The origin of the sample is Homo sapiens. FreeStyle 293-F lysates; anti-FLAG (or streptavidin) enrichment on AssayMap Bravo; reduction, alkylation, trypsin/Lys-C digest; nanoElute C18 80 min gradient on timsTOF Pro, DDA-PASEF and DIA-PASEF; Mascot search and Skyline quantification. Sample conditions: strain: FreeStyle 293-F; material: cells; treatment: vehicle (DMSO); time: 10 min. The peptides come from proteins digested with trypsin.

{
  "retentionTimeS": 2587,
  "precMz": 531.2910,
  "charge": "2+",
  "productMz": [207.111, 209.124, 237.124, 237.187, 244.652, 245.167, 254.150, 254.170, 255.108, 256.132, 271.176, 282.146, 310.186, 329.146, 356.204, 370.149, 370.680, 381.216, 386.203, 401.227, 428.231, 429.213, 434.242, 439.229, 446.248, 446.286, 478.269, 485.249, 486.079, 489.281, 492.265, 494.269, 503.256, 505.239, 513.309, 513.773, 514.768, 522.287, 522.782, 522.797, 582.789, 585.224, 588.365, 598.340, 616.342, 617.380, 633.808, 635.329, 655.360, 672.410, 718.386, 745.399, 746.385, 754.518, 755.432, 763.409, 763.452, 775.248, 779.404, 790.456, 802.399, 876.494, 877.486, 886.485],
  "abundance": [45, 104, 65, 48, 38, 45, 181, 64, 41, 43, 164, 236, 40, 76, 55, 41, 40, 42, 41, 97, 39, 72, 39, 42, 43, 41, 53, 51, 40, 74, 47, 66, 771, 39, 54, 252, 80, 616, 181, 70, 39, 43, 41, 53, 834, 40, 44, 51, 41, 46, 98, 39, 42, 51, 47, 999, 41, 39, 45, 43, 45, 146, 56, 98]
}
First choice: [+57.0215]-QLFLGGVDR - very likely, 90%
Modified residues: carbamidomethylation on the N-terminus | Mass error: +0.9 ppm | Bond coverage: 4 of 8 | Observed mass: 1060.567 Da | Order not fixed by the main ion series: F3-L4, G6-R9
Peaks accounted for: 271.176 is a2, 282.146 is b2-NH3, 329.146 is internal-GGVD, 428.231 is b3-H2O, 429.213 is b3-NH3, 485.249 is y5-H2O, 503.256 is y5, 522.287 is precursor-H2O++, 522.782 is precursor-NH3++, 598.340 is b5-H2O, 616.342 is b5, 655.360 is b6-H2O, 745.399 is y7-H2O, 746.385 is y7-NH3, 763.409 is y7, 876.494 is y8